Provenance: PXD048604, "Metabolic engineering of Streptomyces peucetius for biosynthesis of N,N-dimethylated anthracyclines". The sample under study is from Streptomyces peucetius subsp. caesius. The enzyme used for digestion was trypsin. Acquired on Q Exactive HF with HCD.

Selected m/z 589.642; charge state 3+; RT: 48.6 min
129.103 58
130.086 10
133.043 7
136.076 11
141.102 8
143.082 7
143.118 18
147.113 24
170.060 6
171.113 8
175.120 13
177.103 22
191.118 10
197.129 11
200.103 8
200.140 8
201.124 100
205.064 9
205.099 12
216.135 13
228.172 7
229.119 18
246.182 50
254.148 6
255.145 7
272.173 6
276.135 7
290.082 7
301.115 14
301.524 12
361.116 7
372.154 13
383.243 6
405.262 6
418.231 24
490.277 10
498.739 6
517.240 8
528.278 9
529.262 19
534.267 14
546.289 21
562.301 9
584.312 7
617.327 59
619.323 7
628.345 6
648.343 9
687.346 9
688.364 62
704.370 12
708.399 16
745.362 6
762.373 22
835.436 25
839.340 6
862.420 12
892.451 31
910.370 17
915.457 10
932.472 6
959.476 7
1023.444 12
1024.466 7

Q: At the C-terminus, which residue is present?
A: Lysine (K)

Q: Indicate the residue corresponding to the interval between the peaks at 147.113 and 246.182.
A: The distance between the peaks is 99.069, which fits the residue mass of valine (V), 99.068.

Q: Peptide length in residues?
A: Length: 17 residues.

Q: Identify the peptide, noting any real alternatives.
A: DISKGFNLGFAAQGDVK 0.99

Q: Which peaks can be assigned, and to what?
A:
y1 147.113
y2 246.182
y4 418.231
y5 546.289
y6 617.327
y7 688.364
y8 835.436
y9 892.451
b2 229.119
b6 648.343
b7 762.373
b9 932.472
y1-H2O 129.103
y1-NH3 130.086
y2-H2O 228.172
y5-H2O 528.278
y5-NH3 529.262
b7-NH3 745.362
b9-NH3 915.457
a2 201.124
int AA 143.082
int LG-CO 143.118
int LG 171.113
int GF-CO 177.103
int AQ 200.103
int GF 205.099
int SK 216.135
int GFA 276.135
int QGD 301.115
int AQGD 372.154

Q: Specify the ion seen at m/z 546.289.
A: The ion y5 gives the peak at m/z 546.289; it corresponds to the last 5 residues (QGDVK), charge 1+.

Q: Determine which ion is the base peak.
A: m/z 201.124 is labelled a2, which refers to the first 2 residues (DI), charge 1+, minus CO.